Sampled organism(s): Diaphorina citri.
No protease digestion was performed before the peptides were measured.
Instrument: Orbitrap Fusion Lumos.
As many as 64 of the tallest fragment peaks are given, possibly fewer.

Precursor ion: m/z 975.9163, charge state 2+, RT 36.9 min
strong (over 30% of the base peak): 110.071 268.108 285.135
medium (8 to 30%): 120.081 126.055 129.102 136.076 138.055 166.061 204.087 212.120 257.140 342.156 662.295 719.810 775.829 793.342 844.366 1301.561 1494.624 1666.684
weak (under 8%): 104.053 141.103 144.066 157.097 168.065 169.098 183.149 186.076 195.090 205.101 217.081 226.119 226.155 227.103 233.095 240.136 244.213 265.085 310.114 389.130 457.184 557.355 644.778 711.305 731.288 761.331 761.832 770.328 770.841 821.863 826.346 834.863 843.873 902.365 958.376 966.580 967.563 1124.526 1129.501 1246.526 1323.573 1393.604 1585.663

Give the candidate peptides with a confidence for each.
FHGDTFSRGFGNFDTMD 90%

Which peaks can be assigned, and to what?
imm. M 104.053; imm. H 110.071; imm. F 120.081; int. HG 195.090; int. TM-CO 205.101; int. DT 217.081; int. TM 233.095; a2 257.140; y2 265.085; b2 285.135; int. HGD 310.114; b3 342.156; b4 457.184; b12++ 662.295; b14++ 793.342; b15-H2O++ 834.863; b15++ 843.873; y16++ 902.365; y11 1246.526; b12 1323.573; y12 1393.604; y13 1494.624; b14 1585.663; y15 1666.684

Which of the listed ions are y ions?
y2, y11, y12, y13, y15 and y16.

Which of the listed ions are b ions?
b2, b3, b4, b12, b14 and b15.